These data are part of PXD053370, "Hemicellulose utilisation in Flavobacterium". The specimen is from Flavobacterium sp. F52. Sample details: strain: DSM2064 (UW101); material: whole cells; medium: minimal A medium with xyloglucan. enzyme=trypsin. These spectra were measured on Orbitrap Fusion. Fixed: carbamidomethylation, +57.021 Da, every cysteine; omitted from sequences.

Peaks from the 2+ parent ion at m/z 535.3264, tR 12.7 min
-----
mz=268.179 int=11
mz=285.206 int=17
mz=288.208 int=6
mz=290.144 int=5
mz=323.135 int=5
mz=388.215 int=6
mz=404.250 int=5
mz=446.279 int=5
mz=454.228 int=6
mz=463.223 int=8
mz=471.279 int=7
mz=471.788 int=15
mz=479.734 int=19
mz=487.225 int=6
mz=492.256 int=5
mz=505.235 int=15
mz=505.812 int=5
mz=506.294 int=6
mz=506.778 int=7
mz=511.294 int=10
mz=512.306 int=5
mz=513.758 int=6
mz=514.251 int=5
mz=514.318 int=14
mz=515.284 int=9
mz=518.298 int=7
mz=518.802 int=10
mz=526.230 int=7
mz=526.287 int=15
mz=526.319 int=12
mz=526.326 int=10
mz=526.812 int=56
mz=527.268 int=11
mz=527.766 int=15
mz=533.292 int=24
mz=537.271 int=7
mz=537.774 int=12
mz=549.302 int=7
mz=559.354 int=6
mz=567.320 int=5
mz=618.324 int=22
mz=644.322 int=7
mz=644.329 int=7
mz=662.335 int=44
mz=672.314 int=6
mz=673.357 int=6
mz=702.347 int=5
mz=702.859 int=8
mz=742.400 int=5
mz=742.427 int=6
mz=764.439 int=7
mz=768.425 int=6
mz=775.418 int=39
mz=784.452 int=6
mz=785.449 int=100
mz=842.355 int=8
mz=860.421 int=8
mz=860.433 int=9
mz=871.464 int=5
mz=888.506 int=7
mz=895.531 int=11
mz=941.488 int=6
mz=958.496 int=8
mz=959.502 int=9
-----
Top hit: KRPEIGTIR 99%
Calculated monoisotopic mass: 1068.6404 Da
Bonds covered: 6 of 8
Precursor neutral mass: 1068.638 Da
Order not fixed by the main ion series: P3-E4, G6-T7
Explained peaks: 268.179 b2-NH3, 285.206 b2, 288.208 y2, 446.279 y4, 471.279 y8++, 511.294 b4, 526.319 parent-H2O++, 526.812 parent-NH3++, 559.354 y5, 764.439 b7-H2O, 768.425 y7-NH3, 785.449 y7, 895.531 b8